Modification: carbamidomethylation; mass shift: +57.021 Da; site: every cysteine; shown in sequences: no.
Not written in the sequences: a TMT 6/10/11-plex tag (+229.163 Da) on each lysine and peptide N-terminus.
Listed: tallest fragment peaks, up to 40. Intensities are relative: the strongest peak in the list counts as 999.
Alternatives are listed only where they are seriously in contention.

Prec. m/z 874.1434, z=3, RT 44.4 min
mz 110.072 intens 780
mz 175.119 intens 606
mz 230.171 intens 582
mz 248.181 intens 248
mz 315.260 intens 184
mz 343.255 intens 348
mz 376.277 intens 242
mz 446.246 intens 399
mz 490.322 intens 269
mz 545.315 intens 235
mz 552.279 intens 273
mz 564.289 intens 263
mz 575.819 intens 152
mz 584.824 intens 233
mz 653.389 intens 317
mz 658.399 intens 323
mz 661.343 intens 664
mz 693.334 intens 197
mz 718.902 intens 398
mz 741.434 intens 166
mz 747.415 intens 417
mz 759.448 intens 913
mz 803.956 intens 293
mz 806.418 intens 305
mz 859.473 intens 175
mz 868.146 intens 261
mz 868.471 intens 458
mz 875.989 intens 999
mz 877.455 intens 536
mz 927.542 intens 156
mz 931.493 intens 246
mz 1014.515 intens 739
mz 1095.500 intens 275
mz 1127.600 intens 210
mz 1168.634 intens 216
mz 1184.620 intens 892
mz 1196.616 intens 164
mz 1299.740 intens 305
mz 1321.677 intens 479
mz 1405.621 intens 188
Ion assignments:
110.072,Imm-H
175.119,y1
230.171,intact tag
446.246,b2
545.315,b3
564.289,y5
658.399,b4
661.343,y12(2+)
693.334,y6
718.902,b12(2+)
741.434,b5-H2O
747.415,b13(2+)
759.448,b5
803.956,b14(2+)
806.418,y7
868.146,parent-H2O(3+)
868.471,parent-NH3(3+)
877.455,y8
927.542,b7
931.493,y18(2+)
1014.515,y9
1127.600,y10
1168.634,b10-H2O
1184.620,y11
1299.740,b11
1321.677,y12
Call: TDVLTPAGTTIHGLHALEQGGFR
Certainty: confident
Mods: only the fixed ones
Chemical formula: C113[13C]4H187N32[15N]O35
Theoretical neutral mass: 2619.3972 Da
Error: +4.3 ppm
Intensity explained: 73%
Source protein: Pyrroline-5-carboxylate reductase 3 (Pycr3, Q5PQJ6)
Residues: 232-254
Residues the ladder does not order: T1-D2, P6-A7, G8-I11, Q19-F22

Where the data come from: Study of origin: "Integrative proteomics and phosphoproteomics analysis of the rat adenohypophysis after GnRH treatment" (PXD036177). Species sampled: Rattus norvegicus. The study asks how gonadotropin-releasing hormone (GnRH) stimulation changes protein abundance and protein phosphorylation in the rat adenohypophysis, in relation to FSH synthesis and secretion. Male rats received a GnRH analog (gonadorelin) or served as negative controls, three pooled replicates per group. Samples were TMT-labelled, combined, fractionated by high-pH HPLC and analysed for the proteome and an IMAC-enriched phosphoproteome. Sample details: material: adenohypophysis; multiplexed conditions: negative control and GnRH (gonadorelin) treated. Proteins were digested with trypsin. Acquisition: HCD on Q Exactive HF.